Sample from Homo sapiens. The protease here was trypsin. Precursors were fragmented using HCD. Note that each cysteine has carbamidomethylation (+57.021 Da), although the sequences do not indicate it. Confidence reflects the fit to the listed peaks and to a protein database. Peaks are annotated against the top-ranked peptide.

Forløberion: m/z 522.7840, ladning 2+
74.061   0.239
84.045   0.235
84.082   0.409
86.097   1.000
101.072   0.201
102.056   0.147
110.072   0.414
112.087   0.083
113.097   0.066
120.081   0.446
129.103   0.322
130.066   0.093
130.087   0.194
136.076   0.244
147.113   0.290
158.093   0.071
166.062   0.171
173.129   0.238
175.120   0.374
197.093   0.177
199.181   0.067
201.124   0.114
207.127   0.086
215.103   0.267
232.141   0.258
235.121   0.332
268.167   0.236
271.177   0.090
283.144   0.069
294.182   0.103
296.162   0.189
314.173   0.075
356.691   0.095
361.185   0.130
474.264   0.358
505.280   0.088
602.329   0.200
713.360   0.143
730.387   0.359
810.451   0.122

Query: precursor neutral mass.
Neutral mass = 2 × (m/z − 1.00728) = 1043.553 Da.

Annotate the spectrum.
imm(L/I) 86.097; imm(F) 120.081; imm(H) 110.072; imm(K-NH3) 84.082; y7^2+ 474.264; b2 235.121; y1-H2O 129.103; y1 147.113; y4^2+ 268.167; imm(Q-NH3) 84.045; imm(Q) 101.072; y1-NH3 130.087; y6 810.451; y2 294.182; a2 207.127

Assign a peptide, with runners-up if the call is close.
1. PHFQQLFK: 98%

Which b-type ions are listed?
b2.